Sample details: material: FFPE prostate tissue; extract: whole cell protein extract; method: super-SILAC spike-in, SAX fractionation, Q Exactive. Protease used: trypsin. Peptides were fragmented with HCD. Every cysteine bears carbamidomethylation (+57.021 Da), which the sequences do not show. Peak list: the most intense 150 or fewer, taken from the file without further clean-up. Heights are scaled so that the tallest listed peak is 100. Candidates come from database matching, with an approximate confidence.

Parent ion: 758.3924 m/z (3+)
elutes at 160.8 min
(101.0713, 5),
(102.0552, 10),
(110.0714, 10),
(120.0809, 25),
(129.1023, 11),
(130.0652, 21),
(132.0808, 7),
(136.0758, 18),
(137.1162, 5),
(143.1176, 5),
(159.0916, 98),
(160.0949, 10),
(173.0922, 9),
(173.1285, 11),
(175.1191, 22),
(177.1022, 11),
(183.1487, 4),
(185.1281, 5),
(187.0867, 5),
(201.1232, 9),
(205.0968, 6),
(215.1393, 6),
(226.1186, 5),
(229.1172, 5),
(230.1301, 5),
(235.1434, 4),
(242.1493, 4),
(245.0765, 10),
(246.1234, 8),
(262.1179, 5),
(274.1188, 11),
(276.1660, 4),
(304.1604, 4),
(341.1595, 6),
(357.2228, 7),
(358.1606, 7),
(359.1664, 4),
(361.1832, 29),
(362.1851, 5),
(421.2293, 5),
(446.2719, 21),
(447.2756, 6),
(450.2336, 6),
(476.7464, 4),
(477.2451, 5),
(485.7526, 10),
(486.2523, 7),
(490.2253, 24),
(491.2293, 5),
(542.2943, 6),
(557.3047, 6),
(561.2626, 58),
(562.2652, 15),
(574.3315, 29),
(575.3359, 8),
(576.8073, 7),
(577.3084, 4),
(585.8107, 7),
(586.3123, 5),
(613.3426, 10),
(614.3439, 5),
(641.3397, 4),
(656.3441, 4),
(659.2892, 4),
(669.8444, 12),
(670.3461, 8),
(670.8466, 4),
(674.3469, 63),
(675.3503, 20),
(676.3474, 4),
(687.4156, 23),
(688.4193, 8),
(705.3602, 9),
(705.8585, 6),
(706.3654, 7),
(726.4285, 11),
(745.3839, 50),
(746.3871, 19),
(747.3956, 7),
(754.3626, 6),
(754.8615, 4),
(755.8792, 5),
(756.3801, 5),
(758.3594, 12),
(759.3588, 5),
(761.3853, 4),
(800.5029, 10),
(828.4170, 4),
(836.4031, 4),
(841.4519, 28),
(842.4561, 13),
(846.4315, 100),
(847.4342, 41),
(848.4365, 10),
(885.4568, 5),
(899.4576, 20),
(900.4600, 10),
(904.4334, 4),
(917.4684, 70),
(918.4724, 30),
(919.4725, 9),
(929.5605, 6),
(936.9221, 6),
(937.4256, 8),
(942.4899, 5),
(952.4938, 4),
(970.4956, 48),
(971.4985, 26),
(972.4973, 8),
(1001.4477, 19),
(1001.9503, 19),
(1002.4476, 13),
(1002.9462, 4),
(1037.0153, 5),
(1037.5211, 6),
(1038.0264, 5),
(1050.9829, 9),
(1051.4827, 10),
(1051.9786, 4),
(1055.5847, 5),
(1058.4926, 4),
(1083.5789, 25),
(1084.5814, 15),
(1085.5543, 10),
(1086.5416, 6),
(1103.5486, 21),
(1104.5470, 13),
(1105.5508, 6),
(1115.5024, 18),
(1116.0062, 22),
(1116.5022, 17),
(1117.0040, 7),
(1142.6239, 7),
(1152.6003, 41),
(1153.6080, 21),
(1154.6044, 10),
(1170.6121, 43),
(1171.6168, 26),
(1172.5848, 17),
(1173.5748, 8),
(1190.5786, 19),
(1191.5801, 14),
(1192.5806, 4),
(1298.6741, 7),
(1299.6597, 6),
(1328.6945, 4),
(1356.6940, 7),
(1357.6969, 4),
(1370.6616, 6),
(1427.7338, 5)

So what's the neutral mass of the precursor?
From (m/z − 1.00728) × 3 we get 2272.155 Da.

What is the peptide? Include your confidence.
SLRQQLDELSWATALAEGER
Estimated confidence: high

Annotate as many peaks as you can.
[(846.43, "y8"), (159.09, "imm W"), (917.47, "y9"), (674.35, "y6"), (561.26, "y5"), (745.38, "y7"), (970.50, "b8"), (1170.61, "b10"), (1152.60, "b10-18"), (847.43, "y8 M+1"), (918.47, "y9 M+1"), (361.18, "y3"), (841.45, "b7"), (1171.62, "b10 M+1"), (971.50, "b8 M+1"), (1083.58, "b9"), (490.23, "y4"), (175.12, "y1"), (1153.61, "b10-18 M+1"), (1103.55, "y10"), (899.46, "y9-18"), (675.35, "y6 M+1"), (1190.58, "y11"), (746.39, "y7 M+1"), (562.27, "y5 M+1"), (1084.58, "b9 M+1"), (1191.58, "y11 M+1"), (1104.55, "y10 M+1"), (842.46, "b7 M+1"), (669.84, "b11-18^2+"), (726.43, "b6"), (274.12, "int SW"), (173.13, "a2"), (485.75, "b8^2+"), (1154.60, "b10-18 M+2"), (245.08, "int DE"), (613.34, "b5"), (848.44, "y8 M+2"), (102.06, "imm E"), (160.09, "imm W M+1"), (900.46, "y9-18 M+1"), (201.12, "b2"), (705.36, "b12-18^2+"), (173.09, "int AT"), (919.47, "y9 M+2"), (670.35, "b11-18^2+ M+1"), (246.12, "int SW-28"), (972.50, "b8 M+2"), (576.81, "b10-18^2+"), (1356.69, "b11"), (358.16, "int LDE"), (706.37, "b12-18^2+ M+2"), (747.40, "y7 M+2"), (486.25, "b8^2+ M+1"), (585.81, "b10^2+"), (1142.62, "a10"), (357.22, "b3"), (542.29, "b9^2+"), (450.23, "y9-18^2+"), (1037.52, "y18^2+ M+1"), (1105.55, "y10 M+2"), (705.86, "b12-18^2+ M+1"), (101.07, "imm Q"), (185.13, "int AL"), (421.23, "b7^2+"), (229.12, "int LD"), (755.88, "b13-18^2+"), (586.31, "b10^2+ M+1"), (1427.73, "b12"), (756.38, "b13-18^2+ M+1"), (614.34, "b5 M+1"), (1038.03, "y18^2+ M+2"), (491.23, "y4 M+1"), (362.19, "y3 M+1"), (1037.02, "y18^2+"), (1055.58, "a9"), (1357.70, "b11 M+1"), (1192.58, "y11 M+2"), (676.35, "y6 M+2"), (304.16, "y2"), (242.15, "int QL"), (577.31, "b10-18^2+ M+1"), (670.85, "b11-18^2+ M+2"), (476.75, "b8-18^2+"), (1328.69, "a11"), (828.42, "y8-18")]